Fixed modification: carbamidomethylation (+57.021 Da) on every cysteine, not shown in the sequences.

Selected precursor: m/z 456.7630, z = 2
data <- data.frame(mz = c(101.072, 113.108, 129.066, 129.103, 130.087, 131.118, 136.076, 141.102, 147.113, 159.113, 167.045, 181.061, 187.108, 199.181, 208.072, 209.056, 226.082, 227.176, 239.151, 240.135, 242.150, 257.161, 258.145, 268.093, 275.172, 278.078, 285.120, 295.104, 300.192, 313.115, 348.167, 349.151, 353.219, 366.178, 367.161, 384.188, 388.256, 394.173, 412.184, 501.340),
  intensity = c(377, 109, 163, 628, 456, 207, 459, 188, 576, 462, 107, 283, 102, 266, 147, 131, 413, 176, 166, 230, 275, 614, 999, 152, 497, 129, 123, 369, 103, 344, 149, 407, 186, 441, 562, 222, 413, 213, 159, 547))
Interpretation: [Gln->pyro-Glu]-QNSVLLQK - confident, 99%
Modifications: cyclisation to pyroglutamate on the N-terminus; Theoretical neutral mass: 911.5076 Da; Cleavages seen: 6 of 7; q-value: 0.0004; Protein match: Collagen alpha-1(XII) chain (Col12a1, Q60847); Measured neutral mass: 911.511 Da; Residues whose order the peaks leave open: Q1-N2
Peak assignments: 147.113 = y1 | 275.172 = y2 | 388.256 = y3 | 501.340 = y4 | 226.082 = b2 | 313.115 = b3 | 412.184 = b4 | 129.103 = y1-H2O | 130.087 = y1-NH3 | 257.161 = y2-H2O | 258.145 = y2-NH3 | 208.072 = b2-H2O | 209.056 = b2-NH3 | 295.104 = b3-H2O | 394.173 = b4-H2O | 285.120 = a3 | 384.188 = a4 | 159.113 = internal-SV-CO | 187.108 = internal-SV | 199.181 = internal-LL-CO | 227.176 = internal-LL | 242.150 = internal-LQ | 300.192 = internal-SVL | 101.072 = imm. Q

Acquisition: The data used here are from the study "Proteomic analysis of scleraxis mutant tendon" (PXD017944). The material is from Mus musculus. The sample: material: plantaris tendon; genotype: scleraxis mutant; treatment: mechanical overload; time: 14 days overload; extract: 4 M guanidine-HCl soluble fraction. Protease used: trypsin. These spectra were measured on Q Exactive.